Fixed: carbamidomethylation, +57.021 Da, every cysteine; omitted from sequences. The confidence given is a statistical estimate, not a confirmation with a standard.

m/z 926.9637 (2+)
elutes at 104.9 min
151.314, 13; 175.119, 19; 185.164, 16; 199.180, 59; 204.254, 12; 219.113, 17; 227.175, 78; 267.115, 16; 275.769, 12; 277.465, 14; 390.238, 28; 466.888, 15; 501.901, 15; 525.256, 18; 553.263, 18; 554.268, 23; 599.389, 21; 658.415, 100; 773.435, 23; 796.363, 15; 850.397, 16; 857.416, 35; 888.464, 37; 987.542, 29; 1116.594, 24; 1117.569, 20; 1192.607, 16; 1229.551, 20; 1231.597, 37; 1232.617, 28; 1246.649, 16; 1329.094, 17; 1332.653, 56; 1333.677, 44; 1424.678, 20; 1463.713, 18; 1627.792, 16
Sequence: ILYMTDEVN(+0.98)DPSLTIK
Posterior probability: 99%
Formula: C82H133N17O29S; Mass error: -2.6 ppm; Share of listed intensity explained: 50%; Bond coverage: 9 of 15; Protein: Cytochrome c oxidase subunit 2 (MT-CO2, P00403); Organism: Homo sapiens; Residues whose order the peaks leave open: P11-K16
Ion assignments:
658.415,y6
773.435,y7
888.464,y8
987.542,y9
1116.594,y10
1231.597,y11
1332.653,y12
1463.713,y13
227.175,b2
390.238,b3
199.180,a2

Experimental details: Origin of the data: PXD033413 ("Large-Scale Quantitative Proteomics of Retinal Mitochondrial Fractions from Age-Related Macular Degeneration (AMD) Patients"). Sample species: Homo sapiens. Sample conditions: material: retinal pigment epithelium, organelle-enriched fraction; clinical group: early AMD (Minnesota Grading System stage 2). Proteolytic enzyme: trypsin. Analysis was carried out on Orbitrap Fusion Lumos.